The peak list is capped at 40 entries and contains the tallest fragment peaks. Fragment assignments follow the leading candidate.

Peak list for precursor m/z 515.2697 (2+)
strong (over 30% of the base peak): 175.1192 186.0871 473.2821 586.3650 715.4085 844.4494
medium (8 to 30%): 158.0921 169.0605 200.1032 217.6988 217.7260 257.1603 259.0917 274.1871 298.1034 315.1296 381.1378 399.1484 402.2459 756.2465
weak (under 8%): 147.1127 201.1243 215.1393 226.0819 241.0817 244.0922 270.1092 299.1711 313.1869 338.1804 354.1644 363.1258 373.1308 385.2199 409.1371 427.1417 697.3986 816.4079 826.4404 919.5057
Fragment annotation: a2 158.0921, b2-NH3 169.0605, y1 175.1192, b2 186.0871, internal AQ 200.1032, internal NE-H2O 226.0819, internal EE-H2O 241.0817, internal NE 244.0922, y2-NH3 257.1603, internal EE 259.0917, y2 274.1871, b3-NH3 298.1034, internal AQV 299.1711, internal IAQ 313.1869, b3 315.1296, y3-NH3 385.2199, y3 402.2459, b4-NH3 427.1417, y4 473.2821, y5 586.3650, y6-H2O 697.3986, y6 715.4085, y7-H2O 826.4404, y7 844.4494
Best match: ANEEIAQVR
Match confidence: 0.99
Molecular formula: C42H72N14O16; Intensity explained: 83%; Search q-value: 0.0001; Precursor neutral mass: 1028.525 Da; Stretches of unproven order: A1-N2

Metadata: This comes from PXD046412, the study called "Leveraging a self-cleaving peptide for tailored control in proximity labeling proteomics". Sample organism: Homo sapiens. Sample details: material: cells; extract: streptavidin pull-down of biotinylated proteins. The protease used was trypsin. The data come from Q Exactive HF. Fragment m/z values are singly charged equivalents where a charge could be assigned, and as recorded otherwise.